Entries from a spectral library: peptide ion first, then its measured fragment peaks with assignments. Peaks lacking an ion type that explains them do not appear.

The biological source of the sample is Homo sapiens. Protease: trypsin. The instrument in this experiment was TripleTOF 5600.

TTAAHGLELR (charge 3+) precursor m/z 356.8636
86.0975	53	imm. L/I
110.0724	52	imm. H
175.1195	73	y1
288.2081	36	y2
362.7131	67	y6²⁺
398.2304	98	y7²⁺
417.2456	76	y3
433.7389	89	y8²⁺
484.2768	98	y9²⁺
587.3470	100	y5
724.4052	52	y6
Confidence: 99%

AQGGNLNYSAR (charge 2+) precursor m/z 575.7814
136.0751	3	imm. Y
175.1188	6	y1
200.1044	14	b2
246.1560	5	y2
257.1222	5	b3
333.1884	8	y3
496.2591	7	y4
524.2476	3	b6-NH3
531.7541	3	y10-NH3²⁺
566.7710	3	precursor-H2O²⁺
593.2737	6	y5-NH3
610.2874	25	y5
723.3702	12	y6
837.4082	15	y7
887.4106	3	b9-H2O
894.4574	8	y8
934.4357	8	y9-NH3
951.4715	100	y9
1062.5095	10	y10-NH3
Confidence: 99%

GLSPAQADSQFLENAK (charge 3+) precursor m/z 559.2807
86.0953	20	imm. L/I
120.0785	32	imm. F
129.1020	14	y1-H2O
143.1169	38	a2
171.1110	31	b2
258.1463	20	b3
261.1631	11	internal-FL
315.1660	13	y3-NH3
332.1892	29	y3
357.1817	14	internal-LEN
384.1929	12	internal-SPAQ
443.2171	11	y4-H2O
444.2108	12	y4-NH3
461.2373	66	y4
536.2862	8	b6-H2O
570.2513	14	internal-PAQADS
574.3156	53	y5
709.8533	9	y13²⁺
721.3954	100	y6
832.4329	19	y7-NH3
849.4544	23	y7
936.4831	13	y8
937.4594	19	b10-H2O
1033.4945	9	y9-H2O
1051.5127	14	y9
1104.5219	10	y10-H2O
1122.5573	19	y10
Confidence: 99%

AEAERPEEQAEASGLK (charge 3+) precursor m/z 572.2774
84.0820	7	imm. K-NH3
173.0941	36	a2
201.0887	33	b2
260.1995	5	y2
272.1244	5	b3
317.2155	4	y3
393.2141	6	y8-H2O²⁺
404.2492	10	y4
475.2929	13	y5
557.2769	6	b5
657.8394	5	y12²⁺
748.8710	17	y14-H2O²⁺
757.8767	100	y14²⁺
813.3815	8	y15-H2O²⁺
912.4089	12	b8
914.4708	3	y9-H2O
1012.4802	4	a9
1040.4619	21	b9
1111.5229	6	b10
1141.5260	3	y11-NH3
Confidence: 99%